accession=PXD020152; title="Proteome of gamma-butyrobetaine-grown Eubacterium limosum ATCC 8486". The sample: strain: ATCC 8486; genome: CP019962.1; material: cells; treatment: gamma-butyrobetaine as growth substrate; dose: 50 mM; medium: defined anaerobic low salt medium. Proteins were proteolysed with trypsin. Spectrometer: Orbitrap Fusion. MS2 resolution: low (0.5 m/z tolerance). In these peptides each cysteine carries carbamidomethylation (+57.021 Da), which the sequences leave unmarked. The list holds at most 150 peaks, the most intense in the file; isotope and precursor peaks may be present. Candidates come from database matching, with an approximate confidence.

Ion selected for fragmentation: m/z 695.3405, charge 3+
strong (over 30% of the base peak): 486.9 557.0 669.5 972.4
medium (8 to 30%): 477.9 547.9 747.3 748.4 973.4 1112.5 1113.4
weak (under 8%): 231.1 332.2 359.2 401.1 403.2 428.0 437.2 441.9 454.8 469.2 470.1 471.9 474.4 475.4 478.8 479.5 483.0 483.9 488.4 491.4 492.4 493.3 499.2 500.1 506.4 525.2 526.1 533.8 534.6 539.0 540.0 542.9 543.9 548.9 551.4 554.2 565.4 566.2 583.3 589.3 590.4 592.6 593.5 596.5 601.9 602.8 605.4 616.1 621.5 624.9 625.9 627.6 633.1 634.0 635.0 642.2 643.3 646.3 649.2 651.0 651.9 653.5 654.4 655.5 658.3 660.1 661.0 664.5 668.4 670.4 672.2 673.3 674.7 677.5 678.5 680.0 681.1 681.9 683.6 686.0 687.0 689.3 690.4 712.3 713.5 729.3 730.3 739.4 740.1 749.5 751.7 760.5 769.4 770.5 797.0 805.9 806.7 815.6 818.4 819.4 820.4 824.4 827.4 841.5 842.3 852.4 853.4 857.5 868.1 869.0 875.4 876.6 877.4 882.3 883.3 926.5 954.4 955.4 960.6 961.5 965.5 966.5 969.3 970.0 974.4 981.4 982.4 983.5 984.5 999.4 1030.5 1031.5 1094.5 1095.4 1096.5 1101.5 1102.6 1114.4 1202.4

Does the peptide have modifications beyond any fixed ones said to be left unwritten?
No modifications to list.

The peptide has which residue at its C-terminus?
Lysine, K.

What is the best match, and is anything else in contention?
{"GEHLGAFGLTEPGAGTDAAGQK": "99%"}

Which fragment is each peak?
477.9: y_11-H2O++
486.9: y_11++
547.9: b_11-H2O++
551.4: y_12++
557.0: b_11++
589.3: y_6
590.4: y_6 13C
601.9: y_13++
605.4: b_12++
669.5: b_14++
672.2: y_7-H2O
673.3: y_7-H2O 13C
690.4: y_7
747.3: y_8
818.4: y_9
819.4: y_9 13C
841.5: b_18++
875.4: y_10
882.3: b_9
883.3: b_9 13C
954.4: y_11-H2O
955.4: y_11-H2O 13C
965.5: b_10-H2O
966.5: b_10-H2O 13C
972.4: y_11
973.4: y_11 13C
983.5: b_10
984.5: b_10 13C
1094.5: b_11-H2O
1095.4: b_11-H2O 13C
1112.5: b_11
1113.4: b_11 13C

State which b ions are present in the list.
b9, b10, b11, b12, b14 and b18.

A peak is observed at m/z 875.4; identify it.
For m/z 875.4, the assignment is y_10: the last 10 residues (GAGTDAAGQK), charge 1+.